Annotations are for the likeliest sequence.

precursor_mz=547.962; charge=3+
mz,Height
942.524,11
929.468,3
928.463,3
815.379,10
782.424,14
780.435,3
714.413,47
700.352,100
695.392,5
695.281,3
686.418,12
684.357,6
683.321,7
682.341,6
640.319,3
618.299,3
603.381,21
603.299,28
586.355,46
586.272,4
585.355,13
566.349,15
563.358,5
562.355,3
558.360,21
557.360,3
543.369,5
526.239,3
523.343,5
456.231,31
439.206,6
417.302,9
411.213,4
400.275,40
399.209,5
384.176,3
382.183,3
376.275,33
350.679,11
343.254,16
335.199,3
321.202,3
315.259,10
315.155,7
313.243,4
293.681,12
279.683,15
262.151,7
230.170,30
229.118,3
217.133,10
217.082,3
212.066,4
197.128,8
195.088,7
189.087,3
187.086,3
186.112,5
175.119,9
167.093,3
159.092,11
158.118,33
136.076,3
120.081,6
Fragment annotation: y(1) +R at 175.119; y(2) +S at 262.151; y(3) +H at 399.209; y(4) +G at 456.231; y(5) +F at 603.299; y(6) +P at 700.352; y(6)^2 at 350.679; y(7) +D at 815.379; y(8) +I at 928.463; b(1) +(+229.16)-I at 343.254; b(2) +G at 400.275; b(3) +W at 586.355; b(4) +Q at 714.413; b(6) +ID at 942.524; y(3)-NH3 at 382.183; y(4)-NH3 at 439.206; y(5)-NH3 at 586.272; y(6)-H2O at 682.341; y(6)-NH3 at 683.321; a(1) at 315.259; a(3) at 558.360; a(4) at 686.418; internal GH-CO at 167.093; internal GH at 195.088; internal ID at 229.118; internal PFGHS at 526.239; Imm-F at 120.081; Imm-W at 159.092; intact tag at 230.170; y(8)+i at 929.468
Assignment: (+229.16)-IGWQIDPFGHSR
How sure: 99%
Explained intensity: 65%
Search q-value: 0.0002
Precursor neutral mass: 1640.864 Da

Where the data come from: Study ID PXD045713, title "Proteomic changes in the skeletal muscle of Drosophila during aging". Origin (species): Drosophila melanogaster. Experimental condition: run type: fraction series; strain: w1118; material: thorax (skeletal muscle), male; mixed conditions: age 1 week and 8 weeks; fraction: 10. Cleaved with trypsin. These are HCD spectra acquired on Orbitrap Fusion.